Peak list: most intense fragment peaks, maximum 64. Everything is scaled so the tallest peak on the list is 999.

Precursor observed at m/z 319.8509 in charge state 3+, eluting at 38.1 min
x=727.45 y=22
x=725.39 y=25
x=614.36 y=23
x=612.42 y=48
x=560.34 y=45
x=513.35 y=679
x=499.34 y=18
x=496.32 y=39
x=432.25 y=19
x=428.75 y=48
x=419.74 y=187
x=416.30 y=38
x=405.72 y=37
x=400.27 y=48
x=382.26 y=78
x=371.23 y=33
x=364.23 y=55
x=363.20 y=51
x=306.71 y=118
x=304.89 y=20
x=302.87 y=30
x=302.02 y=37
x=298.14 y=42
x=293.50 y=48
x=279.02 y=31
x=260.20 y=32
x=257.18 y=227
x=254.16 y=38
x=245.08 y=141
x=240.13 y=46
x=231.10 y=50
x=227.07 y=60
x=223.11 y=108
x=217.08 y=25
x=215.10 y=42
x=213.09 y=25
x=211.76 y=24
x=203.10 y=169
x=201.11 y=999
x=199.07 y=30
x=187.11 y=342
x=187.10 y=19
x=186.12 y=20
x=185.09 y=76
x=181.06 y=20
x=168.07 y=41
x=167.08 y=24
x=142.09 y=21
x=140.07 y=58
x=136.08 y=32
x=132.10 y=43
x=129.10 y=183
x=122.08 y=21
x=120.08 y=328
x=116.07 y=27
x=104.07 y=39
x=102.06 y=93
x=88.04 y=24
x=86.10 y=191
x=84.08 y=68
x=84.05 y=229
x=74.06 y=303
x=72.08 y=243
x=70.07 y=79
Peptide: TEDVPRKL (near certain)
Modified residues: none
Elemental formula: C41H72N12O14
Monoisotopic mass: 956.5291 Da
Precursor error: +1.9 ppm
Explained intensity: 59%
Bonds covered: 7 of 7
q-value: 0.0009
Protein's organism: Homo sapiens
Marked peaks:
- y4, 513.35
- internal DV-CO, 187.11
- a1, 74.06
- imm(V), 72.08
- imm(E-H2O), 84.05
- y4++, 257.18
- imm(L/I), 86.10
- y7-H2O++, 419.74
- a2, 203.10
- internal ED, 245.08
- y5++, 306.71
- imm(E), 102.06
- imm(P), 70.07
- internal PRK, 382.26
- imm(K-NH3), 84.08
- internal ED-H2O, 227.07
- y6++, 364.23
- b2, 231.10
- y7++, 428.75
- y5, 612.42
- y1, 132.10
- internal DV, 215.10
- y4-NH3, 496.32
- y3, 416.30
- internal PR, 254.16
- y2, 260.20
- internal ED-CO, 217.08
- b2-H2O, 213.09
- imm(D), 88.04
- y6, 727.45

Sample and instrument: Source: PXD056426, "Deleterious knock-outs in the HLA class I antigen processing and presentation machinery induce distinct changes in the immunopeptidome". The analysed material came from Homo sapiens. Recorded for this sample: strain: HAP1; material: cultured cells; extract: HLA class I immunopeptides (W6/32 immunoprecipitation). The workflow contained no protease digestion step. MS/MS on Q Exactive HF, fragmentation by HCD.